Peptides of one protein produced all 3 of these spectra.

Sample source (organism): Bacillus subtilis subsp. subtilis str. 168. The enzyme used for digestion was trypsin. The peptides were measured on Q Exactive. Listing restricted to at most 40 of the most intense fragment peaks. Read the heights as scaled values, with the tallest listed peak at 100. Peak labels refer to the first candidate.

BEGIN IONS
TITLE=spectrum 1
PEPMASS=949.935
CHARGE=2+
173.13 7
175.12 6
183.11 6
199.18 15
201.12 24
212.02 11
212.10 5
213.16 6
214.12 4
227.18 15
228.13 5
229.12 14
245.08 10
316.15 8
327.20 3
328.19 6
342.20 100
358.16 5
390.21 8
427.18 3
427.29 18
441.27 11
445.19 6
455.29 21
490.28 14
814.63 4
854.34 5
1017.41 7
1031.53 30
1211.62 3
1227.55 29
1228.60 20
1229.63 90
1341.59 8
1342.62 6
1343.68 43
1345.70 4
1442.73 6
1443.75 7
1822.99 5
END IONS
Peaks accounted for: a2 (173.13) | y1 (175.12) | b2-H2O (183.11) | b2 (201.12) | b3 (316.15) | y4 (390.21) | b4-H2O (427.18) | b4 (445.19) | y8 (854.34) | y9 (1017.41) | y11 (1227.55) | y12 (1341.59)
Candidate peptides:
1) SLDELNPIYMMSDSGAR 0.99

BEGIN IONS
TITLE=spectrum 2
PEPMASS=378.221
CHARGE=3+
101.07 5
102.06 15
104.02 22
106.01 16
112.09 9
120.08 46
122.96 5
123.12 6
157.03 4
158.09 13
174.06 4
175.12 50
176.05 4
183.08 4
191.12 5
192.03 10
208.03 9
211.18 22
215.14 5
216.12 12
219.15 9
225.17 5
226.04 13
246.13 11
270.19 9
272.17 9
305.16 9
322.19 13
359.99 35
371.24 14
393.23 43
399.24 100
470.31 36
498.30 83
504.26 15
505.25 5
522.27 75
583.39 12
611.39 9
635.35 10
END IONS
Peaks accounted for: imm E (102.06) | imm R-NH3 (112.09) | imm F (120.08) | y1-NH3 (158.09) | y1 (175.12) | b3-H2O++ (191.12) | b2 (270.19) | y2-NH3 (305.16) | y2 (322.19) | a3 (371.24) | y3 (393.23) | b3 (399.24) | a4 (470.31) | b4 (498.30) | y4-H2O (504.26) | y4 (522.27) | a5 (583.39) | b5 (611.39) | y5 (635.35)
Candidate peptides:
1) RLEVLEAFR 0.99

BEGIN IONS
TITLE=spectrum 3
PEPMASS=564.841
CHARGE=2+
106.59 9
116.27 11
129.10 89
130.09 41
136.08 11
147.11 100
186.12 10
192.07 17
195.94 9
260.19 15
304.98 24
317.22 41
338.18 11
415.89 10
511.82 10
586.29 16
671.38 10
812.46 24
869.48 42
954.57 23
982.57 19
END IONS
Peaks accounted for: y1-H2O (129.10) | y1-NH3 (130.09) | y1 (147.11) | b2 (186.12) | y2 (260.19) | y3 (317.22) | b5 (586.29) | b7 (812.46) | b8 (869.48) | a9 (954.57) | b9 (982.57)
Candidate peptides:
1) GKRDELLGLK 0.99

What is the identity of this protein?
DNA-directed RNA polymerase subunit beta' (rpoC, P37871).

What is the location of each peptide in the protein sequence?
RLEVLEAFR (209-217), SLDELNPIYMMSDSGAR (719-735), GKRDELLGLK (1153-1162).

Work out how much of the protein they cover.
The coverage comes to 36 of 1199 residues, or 3%.